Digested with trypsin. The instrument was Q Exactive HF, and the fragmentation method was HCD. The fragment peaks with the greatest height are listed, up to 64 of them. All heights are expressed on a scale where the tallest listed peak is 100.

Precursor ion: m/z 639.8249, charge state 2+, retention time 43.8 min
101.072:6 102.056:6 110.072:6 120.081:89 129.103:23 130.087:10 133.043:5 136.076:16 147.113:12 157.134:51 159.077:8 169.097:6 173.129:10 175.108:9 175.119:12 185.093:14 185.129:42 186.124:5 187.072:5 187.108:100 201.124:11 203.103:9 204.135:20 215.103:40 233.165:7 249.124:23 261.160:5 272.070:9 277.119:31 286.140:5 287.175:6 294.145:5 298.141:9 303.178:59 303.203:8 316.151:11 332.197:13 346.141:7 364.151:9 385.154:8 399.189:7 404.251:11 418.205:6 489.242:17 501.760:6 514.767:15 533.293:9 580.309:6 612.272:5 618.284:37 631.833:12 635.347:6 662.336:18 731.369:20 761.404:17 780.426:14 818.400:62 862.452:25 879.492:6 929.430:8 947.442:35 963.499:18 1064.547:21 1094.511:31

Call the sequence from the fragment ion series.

Precursor record: m/z 639.8249 | charge 2+ | neutral mass 1277.635 Da.

y series from the C-terminal end, starting value H2O + H+ (19.018):
y1 175.119: +156.101 = R
y2 303.178: +128.059 = Q
y3 418.205: +115.027 = D
y4 489.242: +71.037 = A
y5 618.284: +129.042 = E
y6 731.369: +113.085 = L/I
y7 818.400: +87.031 = S
y8 947.442: +129.042 = E
y9 1094.511: +147.069 = F
From the last y ion to the intact peptide (MH+): 184.13 = a mass that would fit A + L/I

b ladder, starting at 1.007 for a proton, read from the N-terminus:
b2 185.129: +184.122 = a mass that would fit A + L/I
b3 332.197: +147.068 = F

So far the sequence reads [184.122]FESLEADQR, with masses in place of the unread parts. L stands for leucine or isoleucine, which have the same mass.

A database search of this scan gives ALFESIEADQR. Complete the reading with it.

AL accounts for the 184.122 gap (calc. 184.121).
Its calculated mass is 1277.625 Da, and the precursor gives 1277.635.

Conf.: fairly confident
Assignments: imm. Q 101.07, imm. E 102.06, imm. F 120.08, a2 157.13, int(AD-CO) 159.08, int(SI-CO) 173.13, y1 175.12, b2 185.13, int(AD) 187.07, int(SI) 201.12, int(LF-CO) 233.17, int(FE-CO) 249.12, int(LF) 261.16, int(FE) 277.12, y2 303.18, b3 332.20, int(FES-H2O) 346.14, int(FES) 364.15, y3 418.21, y4 489.24, y5 618.28, y6 731.37, y7 818.40, y8-H2O 929.43, y8 947.44, y9 1094.51